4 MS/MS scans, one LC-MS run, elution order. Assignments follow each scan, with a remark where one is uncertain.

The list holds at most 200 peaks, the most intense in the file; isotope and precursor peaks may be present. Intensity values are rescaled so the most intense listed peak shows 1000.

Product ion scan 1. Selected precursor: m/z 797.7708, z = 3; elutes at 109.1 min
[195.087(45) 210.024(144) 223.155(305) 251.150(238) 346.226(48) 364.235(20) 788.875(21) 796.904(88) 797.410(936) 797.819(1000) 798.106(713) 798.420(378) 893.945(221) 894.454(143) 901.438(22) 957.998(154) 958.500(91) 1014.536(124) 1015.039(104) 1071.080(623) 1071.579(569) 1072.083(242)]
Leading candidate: HILIKPSEIRSEAATEQLAER
ID confidence: low
Alternative assignments: none close
Peaks accounted for: 1071.080 y19²⁺, 1071.579 y19²⁺ M+1, 223.155 a2, 1072.083 y19²⁺ M+2, 251.150 b2, 893.945 y16²⁺, 957.998 y17²⁺, 894.454 y16²⁺ M+1, 1014.536 y18²⁺, 1015.039 y18²⁺ M+1, 958.500 y17²⁺ M+1, 346.226 b3-H2O, 364.235 b3

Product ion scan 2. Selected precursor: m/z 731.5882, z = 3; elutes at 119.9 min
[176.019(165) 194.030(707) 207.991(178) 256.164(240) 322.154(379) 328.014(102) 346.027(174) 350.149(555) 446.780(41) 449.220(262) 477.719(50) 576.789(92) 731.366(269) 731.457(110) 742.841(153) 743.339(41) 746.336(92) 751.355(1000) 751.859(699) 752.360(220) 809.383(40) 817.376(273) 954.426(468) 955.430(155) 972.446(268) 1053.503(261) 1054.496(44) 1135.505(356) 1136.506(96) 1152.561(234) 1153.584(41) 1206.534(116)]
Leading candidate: unidentified

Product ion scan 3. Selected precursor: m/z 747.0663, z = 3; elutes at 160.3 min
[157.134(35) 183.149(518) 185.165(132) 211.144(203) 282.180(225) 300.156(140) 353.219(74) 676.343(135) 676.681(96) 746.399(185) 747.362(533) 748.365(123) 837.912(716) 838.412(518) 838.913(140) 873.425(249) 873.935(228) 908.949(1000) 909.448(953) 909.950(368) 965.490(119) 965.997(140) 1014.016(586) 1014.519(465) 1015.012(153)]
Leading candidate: IVPIAAPTEEERAQPYLWR
ID confidence: fairly high
Alternative assignments: none close
Peaks accounted for: 908.949 y15²⁺, 909.448 y15²⁺ M+1, 837.912 y13²⁺, 1014.016 y17²⁺, 838.412 y13²⁺ M+1, 183.149 PI-CO internal, 1014.519 y17²⁺ M+1, 909.950 y15²⁺ M+2, 873.425 y14²⁺, 282.180 PIA internal, 211.144 PI internal, 838.913 y13²⁺ M+2, 965.997 y16²⁺ M+1, 676.343 y17³⁺, 185.165 a2, 965.490 y16²⁺, 676.681 y17³⁺ M+1, 353.219 PIAA internal

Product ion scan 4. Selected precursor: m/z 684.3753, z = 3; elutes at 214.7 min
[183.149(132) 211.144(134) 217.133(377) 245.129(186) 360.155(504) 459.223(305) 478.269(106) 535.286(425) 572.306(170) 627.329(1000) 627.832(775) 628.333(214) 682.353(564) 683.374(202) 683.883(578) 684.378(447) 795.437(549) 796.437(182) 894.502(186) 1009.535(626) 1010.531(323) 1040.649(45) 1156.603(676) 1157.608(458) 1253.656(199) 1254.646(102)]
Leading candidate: no confident match
Seems to contain ions of: IPFDVLFGPAYK, charge 2, m/z 683.87; its peaks: 211.144 b2, 478.269 y4, 535.286 y5, 572.306 b5, 682.353 y6, 795.437 y7, 894.502 y8, 1009.535 y9, 1156.603 y10, 1253.656 y11

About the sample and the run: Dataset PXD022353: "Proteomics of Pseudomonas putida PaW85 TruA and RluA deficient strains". The sample is from Pseudomonas putida KT2440. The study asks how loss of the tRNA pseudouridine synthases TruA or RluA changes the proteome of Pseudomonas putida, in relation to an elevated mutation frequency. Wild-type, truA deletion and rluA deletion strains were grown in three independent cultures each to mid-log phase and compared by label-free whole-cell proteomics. Conditions of this sample: strain: PaW85 (KT2440 isogenic); material: whole cells; genotype: wild type; medium: M9 glucose + casamino acids; time: mid-log phase. The protease used was trypsin. The mass spectrometer was LTQ Orbitrap XL.